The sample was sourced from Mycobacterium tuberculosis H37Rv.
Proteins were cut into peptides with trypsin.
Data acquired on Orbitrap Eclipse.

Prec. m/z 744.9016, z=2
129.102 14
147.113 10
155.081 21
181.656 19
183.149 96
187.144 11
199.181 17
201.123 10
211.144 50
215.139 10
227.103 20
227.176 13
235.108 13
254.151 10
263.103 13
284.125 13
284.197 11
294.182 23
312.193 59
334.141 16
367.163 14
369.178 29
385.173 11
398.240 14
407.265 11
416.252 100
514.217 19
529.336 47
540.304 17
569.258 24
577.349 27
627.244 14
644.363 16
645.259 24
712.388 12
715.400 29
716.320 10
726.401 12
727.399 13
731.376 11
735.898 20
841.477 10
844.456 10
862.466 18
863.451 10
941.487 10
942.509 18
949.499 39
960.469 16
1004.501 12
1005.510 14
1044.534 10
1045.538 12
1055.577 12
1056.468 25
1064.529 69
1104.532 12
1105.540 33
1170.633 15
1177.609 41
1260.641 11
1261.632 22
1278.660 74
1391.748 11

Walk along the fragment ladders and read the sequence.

Converting the precursor at m/z 744.9016 (2+) to neutral mass gives 1487.789 Da.

With water plus a proton (19.018) as the starting point, the y ladder from the C-terminus reads:
y1 147.113: +128.095 = K
y? 416.252: +269.139 = an unassigned stretch
y? 529.336: +113.084 = L/I
y? 644.363: +115.027 = D
y? 715.400: +71.037 = A
y? 862.466: +147.066 = F
y? 949.499: +87.033 = S
y? 1064.529: +115.030 = D
y? 1177.609: +113.080 = L/I
y? 1278.660: +101.051 = T
y? 1391.748: +113.088 = L/I
End of the y ladder to MH+: 97.05 = P

The b ions, taken from the N-terminus, build up from a proton (1.007):
b2 211.144: +210.137 = a mass that would fit L/I + P
b3 312.193: +101.049 = T
b5 540.304: +228.111 = a mass that would fit D + L/I, or E + V, or M + P
b? 960.469: +420.165 = an unassigned stretch

That gives PLTLDSFADL(269.139 Da)K; these steps do not settle the rest. Mass does not tell L from I, so L stands for either.

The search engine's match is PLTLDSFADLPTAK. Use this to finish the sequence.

- PTA: calculated 269.138, observed 269.139
Peptide mass: 1487.787 Da (calculated).

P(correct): 0.99
Peak assignments:
ion	m/z
y1	147.113
y4	416.252
y5	529.336
y6	644.363
y7	715.400
y8	862.466
y9	949.499
y10	1064.529
y11	1177.609
y12	1278.660
y13	1391.748
b2	211.144
b3	312.193
b5	540.304
b9	960.469
y1-H2O	129.102
y2-NH3	201.123
y4-H2O	398.240
y8-H2O	844.456
y12-H2O	1260.641
y12-NH3	1261.632
b3-H2O	294.182
b4-H2O	407.265
a2	183.149
a3	284.197
parent-H2O^2+	735.898
LT-CO internal	187.144
LT internal	215.139
SF internal	235.108
FAD internal	334.141